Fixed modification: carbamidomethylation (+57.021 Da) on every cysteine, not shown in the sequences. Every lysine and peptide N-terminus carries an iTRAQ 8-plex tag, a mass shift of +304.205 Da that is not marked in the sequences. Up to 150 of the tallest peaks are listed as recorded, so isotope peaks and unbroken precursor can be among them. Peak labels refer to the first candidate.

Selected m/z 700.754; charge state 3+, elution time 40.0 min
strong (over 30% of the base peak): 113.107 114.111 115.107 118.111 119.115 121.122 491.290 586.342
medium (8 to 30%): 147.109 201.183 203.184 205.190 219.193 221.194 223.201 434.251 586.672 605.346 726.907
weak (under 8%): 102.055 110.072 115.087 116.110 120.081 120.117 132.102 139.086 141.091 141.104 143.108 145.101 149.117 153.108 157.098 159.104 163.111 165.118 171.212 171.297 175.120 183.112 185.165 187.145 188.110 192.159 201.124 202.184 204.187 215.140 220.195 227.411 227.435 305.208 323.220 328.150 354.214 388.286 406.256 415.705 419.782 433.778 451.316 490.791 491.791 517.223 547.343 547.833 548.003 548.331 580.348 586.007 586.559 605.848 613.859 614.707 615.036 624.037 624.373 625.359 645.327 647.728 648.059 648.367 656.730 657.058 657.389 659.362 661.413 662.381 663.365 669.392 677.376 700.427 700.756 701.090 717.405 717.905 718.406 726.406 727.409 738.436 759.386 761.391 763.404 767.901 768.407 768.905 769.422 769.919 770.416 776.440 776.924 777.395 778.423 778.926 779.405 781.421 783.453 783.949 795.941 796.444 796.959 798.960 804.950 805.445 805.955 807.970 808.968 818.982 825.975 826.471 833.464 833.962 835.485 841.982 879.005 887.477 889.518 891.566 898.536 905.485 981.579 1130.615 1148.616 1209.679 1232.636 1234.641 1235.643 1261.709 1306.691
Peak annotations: E immonium 102.055 | reporter 113.107 | reporter 114.111 | reporter 115.107 | reporter 116.110 | reporter 118.111 | reporter 119.115 | reporter 120.117 | reporter 121.122 | y1 132.102 | intact tag 305.208 | a1 406.256 | b2++ 433.778 | b1 434.251 | b3++ 491.290 | b3++ isotope 491.791 | b4++ 547.833 | b5++ 605.346 | b5++ isotope 605.848 | precursor+++ 700.756 | precursor+++ isotope 701.090 | b7++ 879.005 | y5 891.566 | b3 981.579 | b5 1209.679
Peptide call: EKDIDKDLVI (90%)
Modifications: only the fixed ones; Calculated mass: 2099.2606 Da; Cleavages seen: 7 of 9; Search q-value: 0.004; Neutral mass: 2099.240 Da; Residues whose order the peaks leave open: K6-D7, L8-V9

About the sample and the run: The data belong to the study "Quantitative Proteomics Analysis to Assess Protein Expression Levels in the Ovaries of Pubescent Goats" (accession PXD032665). The sample was prepared from Capra hircus. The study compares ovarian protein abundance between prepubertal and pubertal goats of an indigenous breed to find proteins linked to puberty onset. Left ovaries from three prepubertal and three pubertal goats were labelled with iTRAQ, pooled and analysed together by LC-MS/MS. Digestion was done with trypsin. MS/MS acquired on Q Exactive HF.